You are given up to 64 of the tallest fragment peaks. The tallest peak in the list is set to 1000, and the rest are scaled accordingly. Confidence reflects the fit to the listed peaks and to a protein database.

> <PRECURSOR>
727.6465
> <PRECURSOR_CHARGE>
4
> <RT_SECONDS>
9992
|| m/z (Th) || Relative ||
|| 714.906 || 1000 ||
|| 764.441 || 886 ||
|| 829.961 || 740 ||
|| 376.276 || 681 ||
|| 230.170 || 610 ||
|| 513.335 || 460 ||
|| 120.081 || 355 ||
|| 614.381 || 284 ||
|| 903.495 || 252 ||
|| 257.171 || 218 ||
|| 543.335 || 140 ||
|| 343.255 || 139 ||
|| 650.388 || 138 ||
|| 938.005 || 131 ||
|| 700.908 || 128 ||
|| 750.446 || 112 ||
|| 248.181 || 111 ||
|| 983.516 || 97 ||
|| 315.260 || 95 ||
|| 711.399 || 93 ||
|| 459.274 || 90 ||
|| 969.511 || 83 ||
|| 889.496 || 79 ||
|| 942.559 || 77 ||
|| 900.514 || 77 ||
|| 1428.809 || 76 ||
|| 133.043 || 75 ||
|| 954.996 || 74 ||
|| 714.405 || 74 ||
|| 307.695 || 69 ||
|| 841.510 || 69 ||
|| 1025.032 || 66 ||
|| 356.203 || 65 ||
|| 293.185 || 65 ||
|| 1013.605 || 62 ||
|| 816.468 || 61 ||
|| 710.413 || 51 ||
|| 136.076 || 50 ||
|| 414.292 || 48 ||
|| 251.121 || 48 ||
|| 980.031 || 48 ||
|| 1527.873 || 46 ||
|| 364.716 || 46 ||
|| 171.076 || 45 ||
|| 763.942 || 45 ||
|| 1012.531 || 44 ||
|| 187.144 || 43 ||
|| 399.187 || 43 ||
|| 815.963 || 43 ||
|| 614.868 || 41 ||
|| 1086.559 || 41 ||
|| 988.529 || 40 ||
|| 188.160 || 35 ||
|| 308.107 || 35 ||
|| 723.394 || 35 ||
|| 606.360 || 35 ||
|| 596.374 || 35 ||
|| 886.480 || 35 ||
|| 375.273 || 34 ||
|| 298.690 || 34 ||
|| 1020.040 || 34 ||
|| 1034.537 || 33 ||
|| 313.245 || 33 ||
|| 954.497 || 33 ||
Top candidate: [TMT6plex]-IAEAFRLPTAEVMFC[Carbamidomethyl]TLNTHK[TMT6plex] (prob. 99%)
Elemental formula: C125[13C]8H213N31[15N]2O35S2; Precursor error: +0.6 ppm; Source protein: PDZ domain-containing protein GIPC1 (GIPC1, O14908); Position in protein: 86-106; Taxon: Homo sapiens; Precursor neutral mass: 2906.557 Da; Order not fixed by the main ion series: A4-R6, L7-T9
Ion assignments: 376.276 = y1+; 513.335 = y2+; 257.171 = y2++; 307.695 = y3++; 364.716 = y4++; 841.510 = y5+; 942.559 = y6+; 343.255 = b1+; 414.292 = b2+; 543.335 = b3+; 459.274 = b6++; 614.868 = b9++; 650.388 = b10++; 1428.809 = b11+; 714.906 = b11++; 1527.873 = b12+; 764.441 = b12++; 829.961 = b13++; 903.495 = b14++; 983.516 = b15++; 596.374 = y3-H2O+; 298.690 = y3-H2O++; 710.413 = y4-H2O+; 711.399 = y4-NH3+; 356.203 = y4-NH3++; 900.514 = b6-NH3+; 1013.605 = b7-NH3+; 1025.032 = b16-H2O++; 315.260 = a1+; 723.394 = precursor-NH3++++; 308.107 = FC[Carbamidomethyl] internal; 399.187 = PTAE internal; 120.081 = Imm-F; 133.043 = Imm-C(cam); 230.170 = intact tag

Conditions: Taxonomy: Homo sapiens. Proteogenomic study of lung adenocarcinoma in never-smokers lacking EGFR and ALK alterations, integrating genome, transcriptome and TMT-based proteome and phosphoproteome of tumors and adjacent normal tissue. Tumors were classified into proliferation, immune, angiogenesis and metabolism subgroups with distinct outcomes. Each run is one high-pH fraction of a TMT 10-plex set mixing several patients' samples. Sample details: material: lung tissue; clinical group: never-smoker lung adenocarcinoma without EGFR or ALK alteration; extract: tryptic peptides, high-pH reversed-phase fraction, global proteome; fraction: 1. Digestion: trypsin. Fragmentation: HCD; instrument: Q Exactive.